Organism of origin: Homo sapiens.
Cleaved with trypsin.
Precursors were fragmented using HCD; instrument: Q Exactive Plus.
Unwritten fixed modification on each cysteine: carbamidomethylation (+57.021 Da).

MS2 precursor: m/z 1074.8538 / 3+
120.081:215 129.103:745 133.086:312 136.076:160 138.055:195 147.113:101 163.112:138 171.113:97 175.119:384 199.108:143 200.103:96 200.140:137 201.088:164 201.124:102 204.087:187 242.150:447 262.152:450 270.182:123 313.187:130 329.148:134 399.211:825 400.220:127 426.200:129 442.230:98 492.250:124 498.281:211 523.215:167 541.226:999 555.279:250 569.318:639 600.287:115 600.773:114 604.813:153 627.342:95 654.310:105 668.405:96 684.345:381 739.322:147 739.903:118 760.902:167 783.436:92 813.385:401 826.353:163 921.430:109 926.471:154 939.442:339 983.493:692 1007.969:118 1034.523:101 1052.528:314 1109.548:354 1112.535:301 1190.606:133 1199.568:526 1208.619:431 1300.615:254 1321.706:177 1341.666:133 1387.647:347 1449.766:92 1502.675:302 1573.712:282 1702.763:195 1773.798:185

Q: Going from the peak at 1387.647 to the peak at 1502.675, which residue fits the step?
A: For a gap of 115.028, the match is aspartate (D), with residue mass 115.027.

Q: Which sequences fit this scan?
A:
- (pyro)-QDAKDPTSLLGVLQAEADSTSEGLEDAVHSR, 0.99

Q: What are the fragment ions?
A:
mz,ion
171.113,internal LG
175.119,y1
199.108,internal PT
200.103,internal QA
200.140,internal AK
201.088,internal AE
201.124,internal SL
242.150,internal LQ
262.152,y2
270.182,internal LGV
313.187,internal LQA
329.148,internal QAE
399.211,y3
426.200,b4
442.230,internal KDPT
492.250,y9^2+
498.281,y4
523.215,b5-H2O
541.226,b5
555.279,b11^2+
569.318,y5
600.287,y11^2+
604.813,b12^2+
684.345,y6
739.322,b7
760.902,b15^2+
813.385,y7
826.353,b8
921.430,b9-H2O
926.471,y8
939.442,b9
983.493,y9
1007.969,y19^2+
1034.523,b10-H2O
1052.528,b10
1109.548,b11
1112.535,y10
1190.606,b12-H2O
1199.568,y11
1208.619,b12
1300.615,y12
1321.706,b13
1341.666,y26^2+
1387.647,y13
1449.766,b14
1502.675,y14
1573.712,y15
1702.763,y16
1773.798,y17

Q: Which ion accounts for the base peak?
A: The peak at m/z 541.226 comes from b5, that is, the first 5 residues (QDAKD), charge 1+.